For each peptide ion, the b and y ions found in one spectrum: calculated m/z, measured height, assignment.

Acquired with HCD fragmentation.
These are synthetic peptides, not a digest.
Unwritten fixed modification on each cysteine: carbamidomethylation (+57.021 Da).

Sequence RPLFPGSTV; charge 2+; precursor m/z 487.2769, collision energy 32
118.086=25% <y1>
219.134=33% <y2>
254.161=6% <b2>
257.660=1% <b4(2+)>
306.187=2% <b5(2+)>
334.698=4% <b6(2+)>
367.245=15% <b3>
378.214=2% <b7(2+)>
460.240=21% <y5>
514.314=100% <b4>
607.309=3% <y6>
611.366=1% <b5>
668.388=61% <b6>
720.393=1% <y7>
755.420=44% <b7>
856.468=27% <b8>

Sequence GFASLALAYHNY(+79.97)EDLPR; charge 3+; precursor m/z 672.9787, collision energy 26
175.119=1% <y1>
205.097=34% <b2>
272.172=7% <y2>
276.134=14% <b3>
363.166=7% <b4>
385.256=12% <y3>
476.250=4% <b5>
500.283=2% <y4>
547.287=2% <b6>
562.232=13% <y8(2+)>
629.325=2% <y5>
643.764=17% <y9(2+)>
679.282=31% <y10(2+)>
735.824=43% <y11(2+)>
771.343=100% <y12(2+)>
827.885=44% <y13(2+)>
871.401=85% <y14(2+)>
906.919=96% <y15(2+)>
986.398=7% <y7>
1123.457=6% <y8>
1286.520=3% <y9>
1357.557=4% <y10>
1470.641=1% <y11>

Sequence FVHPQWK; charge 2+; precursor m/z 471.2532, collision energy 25
147.113=5% <y1>
247.144=12% <b2>
333.192=9% <y2>
348.185=100% <y5(2+)>
384.203=44% <b3>
397.719=11% <y6(2+)>
461.251=6% <y3>
558.303=75% <y4>
609.314=4% <b5>
695.362=39% <y5>
794.431=3% <y6>
795.394=6% <b6>

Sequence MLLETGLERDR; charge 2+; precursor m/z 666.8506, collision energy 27
175.119=100% <y1>
245.132=33% <b2>
423.725=67% <y7(2+)>
1158.582=67% <b10>

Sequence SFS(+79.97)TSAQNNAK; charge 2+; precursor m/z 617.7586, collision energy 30
147.113=16% <y1>
218.150=11% <y2>
235.108=51% <b2>
332.193=14% <y3>
402.106=12% <b3>
446.236=32% <y4>
574.294=39% <y5>
645.331=69% <y6>
732.363=100% <y7>
833.411=45% <y8>
1000.410=54% <y9>

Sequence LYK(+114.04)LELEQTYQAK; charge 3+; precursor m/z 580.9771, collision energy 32
147.113=33% <y1>
218.150=35% <y2>
277.155=15% <b2>
346.208=29% <y3>
502.277=6% <b7(2+)>
509.272=62% <y4>
519.293=46% <b3>
610.320=100% <y5>
632.377=23% <b4>
732.888=17% <y11(2+)>
738.378=85% <y6>
761.419=66% <b5>
814.420=10% <y12(2+)>
867.421=54% <y7>
874.503=19% <b6>
980.505=24% <y8>
1003.546=6% <b7>
1109.547=25% <y9>
1222.631=16% <y10>

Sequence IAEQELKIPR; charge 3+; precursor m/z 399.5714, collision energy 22
185.128=7% <b2>
272.172=3% <y2>
313.721=2% <y5(2+)>
385.256=3% <y3>
442.272=4% <y7(2+)>
506.793=36% <y8(2+)>
513.351=2% <y4>
542.311=100% <y9(2+)>
571.272=1% <b5>
626.435=1% <y5>
755.477=1% <y6>

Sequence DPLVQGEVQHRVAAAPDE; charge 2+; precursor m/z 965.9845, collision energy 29
213.087=12% <b2>
263.087=2% <y2>
326.171=45% <b3>
360.140=35% <y3>
425.239=18% <b4>
431.177=9% <y4>
502.214=2% <y5>
553.298=7% <b5>
573.251=1% <y6>
610.320=2% <b6>
630.328=3% <b11(2+)>
679.862=5% <b12(2+)>
689.839=2% <y13(2+)>
715.381=10% <b13(2+)>
739.362=5% <b7>
750.900=21% <b14(2+)>
753.868=6% <y14(2+)>
786.418=36% <b15(2+)>
803.403=9% <y15(2+)>
828.421=9% <y8>
834.944=6% <b16(2+)>
838.430=4% <b8>
859.945=5% <y16(2+)>
892.458=11% <b17(2+)>
908.471=48% <y17(2+)>
966.489=100% <b9>
1093.538=9% <y10>
1103.548=2% <b10>
1192.607=7% <y11>
1321.650=3% <y12>
1358.718=1% <b12>
1378.671=12% <y13>
1500.792=1% <b14>
1506.729=5% <y14>
1571.829=1% <b15>

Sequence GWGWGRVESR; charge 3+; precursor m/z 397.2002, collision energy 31
175.119=6% <y1>
244.108=15% <b2>
262.151=19% <y2>
352.196=8% <y6(2+)>
391.194=3% <y3>
445.236=8% <y7(2+)>
473.746=100% <y8(2+)>
490.262=5% <y4>